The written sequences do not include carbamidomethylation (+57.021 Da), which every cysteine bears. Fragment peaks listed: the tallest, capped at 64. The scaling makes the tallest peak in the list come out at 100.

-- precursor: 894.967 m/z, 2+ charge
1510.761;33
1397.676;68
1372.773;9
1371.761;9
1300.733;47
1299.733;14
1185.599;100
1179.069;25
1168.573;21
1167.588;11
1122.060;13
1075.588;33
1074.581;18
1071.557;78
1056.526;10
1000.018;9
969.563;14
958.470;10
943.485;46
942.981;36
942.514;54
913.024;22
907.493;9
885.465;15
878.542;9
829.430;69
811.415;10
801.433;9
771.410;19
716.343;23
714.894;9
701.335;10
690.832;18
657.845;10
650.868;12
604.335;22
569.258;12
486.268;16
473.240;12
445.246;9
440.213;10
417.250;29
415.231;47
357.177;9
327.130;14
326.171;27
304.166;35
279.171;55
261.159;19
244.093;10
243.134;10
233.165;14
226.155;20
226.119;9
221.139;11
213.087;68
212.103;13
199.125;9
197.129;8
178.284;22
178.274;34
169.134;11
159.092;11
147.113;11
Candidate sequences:
- KLSEEEILENPDLFL (confident)
Modifications: none
Formula: C81H129N17O28
Monoisotopic mass: 1787.9193 Da
Share of listed intensity explained: 55%
Bond coverage: 7 of 14
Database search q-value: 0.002
From protein: Reticulocalbin-2 (RCN2, Q14257)
Organism: Homo sapiens
Specificity: one end was not made by the enzyme
Annotation:
279.171,y2
604.335,y5
716.343,b6
829.430,b7
942.514,b8
1071.557,b9
1185.599,b10
1397.676,b12
1510.761,b13
261.159,y2-H2O
943.485,y8-NH3
811.415,b7-H2O
1167.588,b10-H2O
1168.573,b10-NH3
690.832,b12-NH3²⁺
801.433,a7
212.103,int NP
213.087,int PD
243.134,int EI
244.093,int EN
326.171,int PDL
327.130,int NPD
357.177,int LEN
440.213,int NPDL
473.240,int PDLF

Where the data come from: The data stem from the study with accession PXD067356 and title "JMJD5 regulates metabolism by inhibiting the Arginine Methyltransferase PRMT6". Organisms in this study: Homo sapiens and Mus musculus. Sample conditions: genotype: JMJD5 catalytically dead mutant. Proteins were cut into peptides with trypsin. Recorded with HCD fragmentation (instrument: Orbitrap Fusion Lumos).